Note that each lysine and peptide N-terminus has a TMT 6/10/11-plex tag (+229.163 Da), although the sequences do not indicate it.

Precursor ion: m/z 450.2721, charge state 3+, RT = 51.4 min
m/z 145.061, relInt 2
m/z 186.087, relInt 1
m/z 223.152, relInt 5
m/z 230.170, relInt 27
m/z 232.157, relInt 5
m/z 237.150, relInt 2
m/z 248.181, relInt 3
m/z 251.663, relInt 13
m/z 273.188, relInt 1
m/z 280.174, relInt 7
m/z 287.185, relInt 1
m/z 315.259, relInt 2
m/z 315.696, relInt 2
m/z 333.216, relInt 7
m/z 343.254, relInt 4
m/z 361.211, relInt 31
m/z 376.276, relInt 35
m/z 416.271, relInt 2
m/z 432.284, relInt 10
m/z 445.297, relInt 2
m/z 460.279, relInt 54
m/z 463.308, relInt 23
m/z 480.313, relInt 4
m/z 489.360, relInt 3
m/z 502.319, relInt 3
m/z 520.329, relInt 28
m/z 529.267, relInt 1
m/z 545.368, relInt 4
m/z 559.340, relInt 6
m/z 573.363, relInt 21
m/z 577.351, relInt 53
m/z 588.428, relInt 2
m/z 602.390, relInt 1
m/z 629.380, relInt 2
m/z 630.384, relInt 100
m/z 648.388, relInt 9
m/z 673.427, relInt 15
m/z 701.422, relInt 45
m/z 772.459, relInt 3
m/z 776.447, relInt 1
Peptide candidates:
1. MVIGAAGGSK | 99%
Mods: only the fixed ones
Elemental formula: C53[13C]8H107N13[15N]2O16S
Calculated monoisotopic mass: 1347.7950 Da
Mass error: -0.4 ppm
Intensity explained: 95%
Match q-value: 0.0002
Observed mass: 1347.794 Da
Matched peaks: y1 at 376.28; y2 at 463.31; y2++ at 232.16; y3 at 520.33; y4 at 577.35; y5 at 648.39; y7 at 776.45; b1 at 361.21; b2 at 460.28; b3 at 573.36; b4 at 630.38; b5 at 701.42; b6 at 772.46; y2-H2O at 445.30; y2-H2O++ at 223.15; y3-H2O at 502.32; y3-H2O++ at 251.66; y4-H2O at 559.34; y4-H2O++ at 280.17; y5-H2O++ at 315.70; a1 at 333.22; a2 at 432.28; a3 at 545.37; a4 at 602.39; a5 at 673.43; int(GS) at 145.06; int(AGG) at 186.09; cleaved tag at 230.17

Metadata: The sample was taken from Drosophila melanogaster. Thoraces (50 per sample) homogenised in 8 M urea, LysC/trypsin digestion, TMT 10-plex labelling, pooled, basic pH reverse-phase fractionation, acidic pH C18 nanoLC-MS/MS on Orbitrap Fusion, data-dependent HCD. The sample: run type: fraction series; strain: w1118; material: thorax (skeletal muscle), male; mixed conditions: age 1 week and 8 weeks; fraction: 9. Enzyme: trypsin. The mass spectrometer used was Orbitrap Fusion, with HCD as the fragmentation method.